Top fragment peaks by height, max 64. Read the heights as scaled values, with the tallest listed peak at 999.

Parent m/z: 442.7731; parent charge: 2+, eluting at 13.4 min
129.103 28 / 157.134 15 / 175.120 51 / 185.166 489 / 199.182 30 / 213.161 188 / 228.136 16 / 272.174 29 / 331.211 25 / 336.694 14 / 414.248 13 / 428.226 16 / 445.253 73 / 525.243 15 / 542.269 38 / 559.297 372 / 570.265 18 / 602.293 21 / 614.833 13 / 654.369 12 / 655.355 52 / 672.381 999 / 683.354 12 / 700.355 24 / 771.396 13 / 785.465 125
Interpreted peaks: 175.12 y1, 185.17 a2, 213.16 b2, 228.14 internal-IN, 331.21 y3, 336.69 y6^2, 428.23 y4-NH3, 445.25 y4, 542.27 y5-NH3, 559.30 y5, 655.36 y6-NH3, 672.38 y6, 785.47 y7
Candidate: VIINNGVR, probability 0.99
Modified residues: none
Mass error: +8.7 ppm
Measured neutral mass: 883.532 Da

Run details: The sample was obtained from Desulfofundulus sp. TPOSR. Recorded for this sample: strain: TPOSR (DSM 110707); genome: GCF_011393055.1; material: cells; treatment: lactate (20 mM) as electron donor; time: mid-exponential phase. The peptides come from proteins digested with trypsin. Which instrument and fragmentation? Orbitrap Exploris 480 and HCD.